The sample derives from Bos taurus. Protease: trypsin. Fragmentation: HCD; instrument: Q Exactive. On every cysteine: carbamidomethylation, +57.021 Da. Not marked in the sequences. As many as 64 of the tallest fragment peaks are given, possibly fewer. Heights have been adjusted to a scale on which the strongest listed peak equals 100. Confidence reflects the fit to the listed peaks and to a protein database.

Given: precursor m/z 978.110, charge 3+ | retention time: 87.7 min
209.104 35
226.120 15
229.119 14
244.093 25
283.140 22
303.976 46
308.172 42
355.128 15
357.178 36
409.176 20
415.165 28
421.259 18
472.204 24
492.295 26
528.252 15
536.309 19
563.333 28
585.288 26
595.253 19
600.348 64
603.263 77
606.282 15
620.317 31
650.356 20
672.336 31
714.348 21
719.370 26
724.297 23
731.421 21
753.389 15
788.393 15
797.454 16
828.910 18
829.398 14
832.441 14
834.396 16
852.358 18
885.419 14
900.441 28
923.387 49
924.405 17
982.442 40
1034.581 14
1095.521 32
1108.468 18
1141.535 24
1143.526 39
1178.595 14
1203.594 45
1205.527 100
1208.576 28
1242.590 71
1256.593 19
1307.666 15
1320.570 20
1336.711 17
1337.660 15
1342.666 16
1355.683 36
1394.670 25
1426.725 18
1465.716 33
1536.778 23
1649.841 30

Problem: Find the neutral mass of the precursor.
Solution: Applying (m/z − 1.00728) × 3 yields 2931.308 Da.

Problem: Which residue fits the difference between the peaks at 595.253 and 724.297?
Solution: The difference is 129.044, which corresponds to glutamate (E), residue mass 129.043.

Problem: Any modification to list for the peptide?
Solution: Yes, this peptide carries oxidation on M23.

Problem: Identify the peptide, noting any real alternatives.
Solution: LNELDSEVQDIVEQDPGQAQEWM[+15.9949]DK - 99%

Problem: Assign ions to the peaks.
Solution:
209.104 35 n/a
226.120 15 n/a
229.119 14 n/a
244.093 25 n/a
283.140 22 int(PGQ)
303.976 46 n/a
308.172 42 n/a
355.128 15 n/a
357.178 36 b3
409.176 20 y3
415.165 28 n/a
421.259 18 n/a
472.204 24 int(NELD)
492.295 26 n/a
528.252 15 n/a
536.309 19 n/a
563.333 28 n/a
585.288 26 b5
595.253 19 y4
600.348 64 n/a
603.263 77 y10²⁺
606.282 15 n/a
620.317 31 n/a
650.356 20 n/a
672.336 31 n/a
714.348 21 n/a
719.370 26 n/a
724.297 23 y5
731.421 21 n/a
753.389 15 n/a
788.393 15 n/a
797.454 16 n/a
828.910 18 n/a
829.398 14 n/a
832.441 14 n/a
834.396 16 n/a
852.358 18 y6
885.419 14 n/a
900.441 28 b8
923.387 49 y7
924.405 17 n/a
982.442 40 n/a
1034.581 14 n/a
1095.521 32 n/a
1108.468 18 y9
1141.535 24 y10-CH4SO
1143.526 39 b10
1178.595 14 n/a
1203.594 45 n/a
1205.527 100 y10
1208.576 28 n/a
1242.590 71 n/a
1256.593 19 b11
1307.666 15 n/a
1320.570 20 y11
1336.711 17 n/a
1337.660 15 b12-H2O
1342.666 16 n/a
1355.683 36 b12
1394.670 25 n/a
1426.725 18 n/a
1465.716 33 n/a
1536.778 23 n/a
1649.841 30 n/a

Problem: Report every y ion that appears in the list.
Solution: y3, y4, y5, y6, y7, y9, y10 and y11.

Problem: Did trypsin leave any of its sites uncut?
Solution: There are none.

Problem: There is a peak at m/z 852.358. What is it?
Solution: Peak m/z 852.358 -> y6: the last 6 residues (QEWMDK), charge 1+.

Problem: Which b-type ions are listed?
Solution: b3, b5, b8, b10, b11 and b12.